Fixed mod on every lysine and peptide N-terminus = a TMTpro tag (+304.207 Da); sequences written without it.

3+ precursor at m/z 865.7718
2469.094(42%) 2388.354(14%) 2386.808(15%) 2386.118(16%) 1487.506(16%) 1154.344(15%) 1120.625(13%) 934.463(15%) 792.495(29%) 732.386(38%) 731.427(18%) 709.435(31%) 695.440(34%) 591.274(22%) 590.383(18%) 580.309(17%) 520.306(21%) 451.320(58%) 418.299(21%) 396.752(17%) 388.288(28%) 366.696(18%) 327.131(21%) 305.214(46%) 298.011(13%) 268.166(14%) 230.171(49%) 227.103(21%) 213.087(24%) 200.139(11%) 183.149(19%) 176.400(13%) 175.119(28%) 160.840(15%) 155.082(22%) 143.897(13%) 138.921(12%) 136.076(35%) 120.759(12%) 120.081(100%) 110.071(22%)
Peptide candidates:
1. LATGSDDNCAAFFEGPPFK | 90%
Theoretical neutral mass: 2594.2972 Da
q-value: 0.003
From protein: WD repeat-containing protein 1 (WDR1, O75083)
Precursor neutral mass: 2594.294 Da
Residues the ladder does not order: A2-T3, G4-G15, P17-F18
Identified fragments:
- 120.081: imm F
- 305.214: cleaved tag
- 396.752: y4++
- 418.299: b1
- 451.320: y1
- 590.383: b3
- 695.440: y3
- 792.495: y4

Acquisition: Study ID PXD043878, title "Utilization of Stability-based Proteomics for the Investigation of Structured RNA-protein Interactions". Biological source: Homo sapiens. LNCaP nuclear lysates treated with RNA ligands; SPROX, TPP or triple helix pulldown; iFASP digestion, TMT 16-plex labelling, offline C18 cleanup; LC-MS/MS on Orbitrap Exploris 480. Recorded for this sample: strain: LNCaP; material: nuclear lysate. Proteolysis: trypsin. These are HCD spectra acquired on Orbitrap Exploris 480.